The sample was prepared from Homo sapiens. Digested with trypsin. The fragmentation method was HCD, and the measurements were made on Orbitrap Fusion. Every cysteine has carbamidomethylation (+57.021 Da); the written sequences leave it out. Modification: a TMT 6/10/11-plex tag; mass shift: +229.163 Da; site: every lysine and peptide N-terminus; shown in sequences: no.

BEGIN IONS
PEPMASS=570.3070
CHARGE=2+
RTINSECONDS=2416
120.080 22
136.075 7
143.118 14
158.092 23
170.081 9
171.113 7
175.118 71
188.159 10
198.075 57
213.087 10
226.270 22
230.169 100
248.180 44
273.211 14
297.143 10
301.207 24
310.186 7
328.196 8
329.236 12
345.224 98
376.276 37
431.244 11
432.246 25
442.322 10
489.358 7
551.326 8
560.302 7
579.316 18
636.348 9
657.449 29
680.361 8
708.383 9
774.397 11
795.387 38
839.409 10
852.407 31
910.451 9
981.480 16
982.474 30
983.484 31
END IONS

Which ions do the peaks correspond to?
175.118 -> y1; 345.224 -> y3; 839.409 -> y7; 301.207 -> b1; 432.246 -> b2; 579.316 -> b3; 680.361 -> b4; 795.387 -> b5; 852.407 -> b6; 158.092 -> y1-NH3; 328.196 -> y3-NH3; 273.211 -> a1; 551.326 -> a3; 143.118 -> internal GL-CO; 171.113 -> internal GL; 120.080 -> immonium F; 230.169 -> intact tag

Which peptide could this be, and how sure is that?
AMFTN(+0.98)GLR
Assignment confidence: 0.99
Alternatives: none

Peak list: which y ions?
y1, y3 and y7.

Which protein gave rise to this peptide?
Kelch-like ECH-associated protein 1 (KEAP1, Q14145), residues 109 to 116.

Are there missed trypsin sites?
Count: 0.